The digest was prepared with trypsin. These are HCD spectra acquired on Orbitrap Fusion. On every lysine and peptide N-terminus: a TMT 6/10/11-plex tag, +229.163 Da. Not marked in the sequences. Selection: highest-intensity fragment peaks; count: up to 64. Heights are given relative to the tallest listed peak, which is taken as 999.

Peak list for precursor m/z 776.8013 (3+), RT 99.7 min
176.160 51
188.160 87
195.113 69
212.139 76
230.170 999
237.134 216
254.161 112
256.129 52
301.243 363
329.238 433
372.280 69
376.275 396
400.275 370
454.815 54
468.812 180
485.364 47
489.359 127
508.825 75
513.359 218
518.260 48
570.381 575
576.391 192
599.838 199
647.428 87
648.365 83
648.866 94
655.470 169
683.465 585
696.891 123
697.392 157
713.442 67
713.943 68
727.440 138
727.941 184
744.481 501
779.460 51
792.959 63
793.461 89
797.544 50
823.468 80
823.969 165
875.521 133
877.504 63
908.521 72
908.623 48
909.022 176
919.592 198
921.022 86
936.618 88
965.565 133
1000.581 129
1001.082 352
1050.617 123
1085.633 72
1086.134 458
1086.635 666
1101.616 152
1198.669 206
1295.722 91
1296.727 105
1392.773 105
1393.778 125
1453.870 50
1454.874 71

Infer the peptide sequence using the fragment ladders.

A neutral mass of 2327.382 Da follows from the precursor at m/z 776.8013 with charge 3+.

y-ion ladder, read starting at the C-terminus, from H2O plus a proton (19.018):
y1 376.275: +357.257 = K(+229.16)
y2 489.359: +113.084 = L/I
y3 576.391: +87.032 = S
y4 647.428: +71.037 = A
y5 744.481: +97.053 = P
y6 875.521: +131.040 = M
y8 1101.616: +226.095 = a gap consistent with E + P
y9 1198.669: +97.053 = P
y10 1295.722: +97.053 = P
y11 1392.773: +97.051 = P
Last y -> MH+ (whole peptide): 935.62 = an unresolved gap

Here is the b series, read from the N-terminus and starting from a proton (1.007):
b1 329.238: +328.231 = V with the terminal +229.16
b2 400.275: +71.037 = A
b3 513.359: +113.084 = L/I
b4 570.381: +57.022 = G
b5 683.465: +113.084 = L/I
b7 936.618: +253.153 = a gap consistent with P + R
b 1453.870: +517.252 = an unresolved gap

So far the sequence reads VALGL[gap 253.153]PPP[gap 226.095]MPASLK, with masses in place of the unread parts. Each L may be isoleucine.

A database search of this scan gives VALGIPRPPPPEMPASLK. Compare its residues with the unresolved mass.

253.153 = PR (calculated 253.154)
226.095 = PE (calculated 226.095)
Whole peptide: calculated 2327.380 Da, measured 2327.382.

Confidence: firm
Peaks accounted for: 195.113 (internal PP) | 230.170 (whole tag) | 254.161 (internal PR) | 256.129 (internal PAS) | 301.243 (a1+) | 329.238 (b1+) | 372.280 (a2+) | 376.275 (y1+) | 400.275 (b2+) | 468.812 (b7++) | 485.364 (a3+) | 489.359 (y2+) | 508.825 (b8-NH3++) | 513.359 (b3+) | 518.260 (internal PPPPE) | 570.381 (b4+) | 576.391 (y3+) | 599.838 (y9++) | 647.428 (y4+) | 648.365 (y10++) | 648.866 (y10++ M+1) | 655.470 (a5+) | 683.465 (b5+) | 696.891 (y11++) | 697.392 (y11++ M+1) | 727.440 (b12++) | 727.941 (b12++ M+1) | 744.481 (y5+) | 792.959 (b13++) | 793.461 (b13++ M+1) | 823.468 (y13++) | 875.521 (y6+) | 908.521 (y15++) | 908.623 (a7+) | 919.592 (b7-NH3+) | 936.618 (b7+) | 1000.581 (y17++) | 1101.616 (y8+) | 1198.669 (y9+) | 1295.722 (y10+) | 1296.727 (y10+ M+1) | 1392.773 (y11+) | 1393.778 (y11+ M+1) | 1453.870 (b12+) | 1454.874 (b12+ M+1)